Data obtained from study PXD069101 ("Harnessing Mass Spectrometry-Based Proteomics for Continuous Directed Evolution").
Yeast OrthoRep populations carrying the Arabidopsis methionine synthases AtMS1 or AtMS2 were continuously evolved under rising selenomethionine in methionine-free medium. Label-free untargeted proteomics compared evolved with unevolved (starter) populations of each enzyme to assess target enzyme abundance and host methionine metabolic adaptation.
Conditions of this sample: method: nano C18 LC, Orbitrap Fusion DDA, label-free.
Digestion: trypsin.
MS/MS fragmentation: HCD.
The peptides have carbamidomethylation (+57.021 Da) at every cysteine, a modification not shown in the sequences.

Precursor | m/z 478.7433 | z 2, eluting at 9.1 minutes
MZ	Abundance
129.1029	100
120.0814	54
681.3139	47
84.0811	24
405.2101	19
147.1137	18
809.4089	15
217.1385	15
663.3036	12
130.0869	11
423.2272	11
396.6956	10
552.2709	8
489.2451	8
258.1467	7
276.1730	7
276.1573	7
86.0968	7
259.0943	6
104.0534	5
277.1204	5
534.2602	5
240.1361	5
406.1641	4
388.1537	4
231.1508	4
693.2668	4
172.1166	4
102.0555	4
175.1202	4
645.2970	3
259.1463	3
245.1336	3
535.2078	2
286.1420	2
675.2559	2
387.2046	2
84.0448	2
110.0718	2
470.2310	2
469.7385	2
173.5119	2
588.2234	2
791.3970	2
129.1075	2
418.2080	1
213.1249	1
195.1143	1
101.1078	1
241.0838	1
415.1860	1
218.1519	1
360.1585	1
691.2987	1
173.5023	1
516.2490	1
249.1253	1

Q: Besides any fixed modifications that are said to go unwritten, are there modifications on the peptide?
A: No.

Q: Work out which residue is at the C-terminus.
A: K, that is, lysine.

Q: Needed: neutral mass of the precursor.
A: Applying (m/z − 1.00728) × 2 yields 955.472 Da.

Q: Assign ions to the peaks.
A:
| m/z | ion |
|---|---|
| 129.10 | y1-H2O |
| 120.08 | immonium F |
| 681.31 | y5 |
| 84.08 | immonium K-NH3 |
| 147.11 | y1 |
| 809.41 | y6 |
| 663.30 | y5-H2O |
| 130.09 | y1-NH3 |
| 423.23 | y3 |
| 396.70 | y6-NH3²⁺ |
| 552.27 | y4 |
| 258.15 | y2-H2O |
| 276.17 | b2 |
| 276.16 | y2 |
| 259.09 | EE internal |
| 277.12 | EF internal |
| 534.26 | b4 |
| 406.16 | EEF internal |
| 388.15 | EEF-H2O internal |
| 102.06 | immonium E |
| 259.15 | b2-NH3 |
| 535.21 | EEFE internal |
| 387.20 | b3-H2O |
| 84.04 | immonium E-H2O |
| 470.23 | precursor-NH3²⁺ |
| 469.74 | precursor-H2O²⁺ |
| 791.40 | y6-H2O |
| 101.11 | immonium K |
| 241.08 | EE-H2O internal |
| 516.25 | b4-H2O |
| 249.13 | EF-CO internal |

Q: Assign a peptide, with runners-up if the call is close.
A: FKEEFEK
How sure: near certain, 99%

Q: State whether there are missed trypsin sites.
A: 1; cleavage was missed after K2.

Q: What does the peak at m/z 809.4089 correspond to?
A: m/z 809.4089 is assigned as y6, that is, the last 6 residues (KEEFEK), charge 1+.